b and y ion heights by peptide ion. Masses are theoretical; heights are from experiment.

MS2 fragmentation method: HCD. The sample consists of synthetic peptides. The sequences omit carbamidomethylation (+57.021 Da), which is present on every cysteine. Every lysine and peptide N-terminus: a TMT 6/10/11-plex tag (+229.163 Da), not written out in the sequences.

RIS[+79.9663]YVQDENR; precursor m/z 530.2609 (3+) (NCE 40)
175.119,68.0% (y1)
193.639,72.0% (b1^2+)
250.181,9.0% (b2^2+)
289.162,100.0% (y2)
331.149,2.0% (y5^2+)
333.681,9.0% (b3^2+)
386.271,18.0% (b1)
418.204,85.0% (y3)
464.746,6.0% (b5^2+)
499.355,18.0% (b2)
533.231,48.0% (y4)
586.289,5.0% (b7^2+)
650.810,3.0% (b8^2+)
661.290,63.0% (y5)
760.358,22.0% (y6)
923.422,13.0% (y7)

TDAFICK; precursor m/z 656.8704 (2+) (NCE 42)
331.218,21.0% (b1)
376.276,35.0% (y1)
446.245,100.0% (b2)
517.282,51.0% (b3)
536.306,47.0% (y2)
649.390,18.0% (y3)
664.350,52.0% (b4)
777.434,14.0% (b5)
796.459,10.0% (y4)
867.496,12.0% (y5)
937.465,4.0% (b6)
982.523,4.0% (y6)

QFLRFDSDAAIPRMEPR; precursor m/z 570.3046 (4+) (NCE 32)
175.119,9.5% (y1)
272.172,100.0% (y2)
387.745,4.8% (b4^2+)
505.297,4.8% (b2)
518.792,23.8% (b6^2+)
520.787,23.8% (y9^2+)
582.988,9.5% (b13^3+)
619.822,33.3% (b8^2+)
621.817,14.3% (y11^2+)
626.668,4.8% (b14^3+)
655.341,14.3% (b9^2+)
669.682,90.5% (b15^3+)
679.330,4.8% (y12^2+)
690.859,23.8% (b10^2+)
752.864,4.8% (y13^2+)

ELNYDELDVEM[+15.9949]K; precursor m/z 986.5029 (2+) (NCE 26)
359.213,53.0% (b1)
376.276,29.0% (y1)
472.297,43.0% (b2)
523.311,32.0% (y2)
586.340,42.0% (b3)
652.354,23.0% (y3)
749.403,29.0% (b4)
751.422,70.0% (y4)
864.430,100.0% (b5)
866.449,25.0% (y5)
993.473,34.0% (b6)
1106.557,24.0% (b7)
1108.576,52.0% (y7)
1221.584,100.0% (b8)
1223.603,20.0% (y8)
1320.652,28.0% (b9)
1386.666,15.0% (y9)
1449.695,34.0% (b10)
1500.709,22.0% (y10)
1596.730,7.0% (b11)
1613.793,16.0% (y11)

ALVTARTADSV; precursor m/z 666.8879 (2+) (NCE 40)
118.086,5.0% (y1)
205.118,13.0% (y2)
301.207,58.0% (b1)
320.145,2.0% (y3)
414.291,45.0% (b2)
421.276,21.0% (b6^2+)
471.800,5.0% (b7^2+)
492.230,1.0% (y5)
507.319,7.0% (b8^2+)
513.360,44.0% (b3)
564.832,100.0% (b9^2+)
608.348,9.0% (b10^2+)
614.407,31.0% (b4)
648.331,3.0% (y6)
685.445,16.0% (b5)
719.368,4.0% (y7)
820.416,11.0% (y8)
919.484,9.0% (y9)
1032.568,11.0% (y10)

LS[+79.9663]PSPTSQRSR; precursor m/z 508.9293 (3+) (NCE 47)
175.119,87.0% (y1)
209.630,3.0% (y3^2+)
262.151,49.0% (y2)
273.659,9.0% (y4^2+)
317.175,15.0% (y5^2+)
343.254,100.0% (b1)
367.699,6.0% (y6^2+)
416.225,83.0% (y7^2+)
418.252,6.0% (y3)
459.741,27.0% (y8^2+)
508.268,46.0% (y9^2+)
510.253,10.0% (b2)
546.311,6.0% (y4)
633.343,12.0% (y5)
734.390,10.0% (y6)
831.443,19.0% (y7)
918.475,7.0% (y8)

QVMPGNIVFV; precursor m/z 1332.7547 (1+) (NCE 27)
358.229,14.0% (b1)
457.297,30.0% (b2)
588.338,100.0% (b3)
685.390,3.0% (b4)
742.412,6.0% (b5)
745.424,36.0% (y7)
856.455,25.0% (b6)
876.465,9.0% (y8)
969.539,48.0% (b7)
975.533,3.0% (y9)
1068.607,58.0% (b8)
1215.676,30.0% (b9)

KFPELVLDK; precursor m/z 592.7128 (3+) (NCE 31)
294.218,11.1% (b1^2+)
367.752,51.9% (b2^2+)
376.276,55.6% (y1)
480.800,92.6% (b4^2+)
491.303,44.4% (y2)
521.821,7.4% (y7^2+)
537.342,92.6% (b5^2+)
586.876,100.0% (b6^2+)
604.387,74.1% (y3)
643.418,37.0% (b7^2+)
700.931,62.9% (b8^2+)
703.455,40.7% (y4)
734.497,11.1% (b2)
816.539,29.6% (y5)
945.582,3.7% (y6)
960.592,7.4% (b4)
1042.635,25.9% (y7)
1073.676,7.4% (b5)
1172.744,7.4% (b6)
1189.703,7.4% (y8)

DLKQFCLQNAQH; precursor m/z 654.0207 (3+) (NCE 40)
156.077,100.0% (y1)
284.135,2.0% (y2)
345.197,14.0% (b1)
355.172,2.0% (y3)
408.273,15.0% (b3^2+)
472.302,24.0% (b4^2+)
545.837,20.0% (b5^2+)
625.852,30.0% (b6^2+)
682.394,11.0% (b7^2+)
746.423,13.0% (b8^2+)
803.445,12.0% (b9^2+)
815.539,2.0% (b3)
838.963,3.0% (b10^2+)
943.598,1.0% (b4)

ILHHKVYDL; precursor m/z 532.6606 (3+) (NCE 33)
132.102,3.8% (y1)
247.129,7.6% (y2)
297.202,11.3% (b3^2+)
343.254,15.1% (b1)
365.732,45.3% (b4^2+)
410.192,5.7% (y3)
456.338,49.1% (b2)
502.292,60.4% (y6^2+)
509.261,3.8% (y4)
544.361,54.7% (b5^2+)
570.822,5.7% (y7^2+)
593.397,100.0% (b3)
593.895,15.1% (b6^2+)
627.364,3.8% (y8^2+)
675.427,3.8% (b7^2+)
730.456,1.9% (b4)
732.940,5.7% (b8^2+)
866.518,26.4% (y5)
1003.577,5.7% (y6)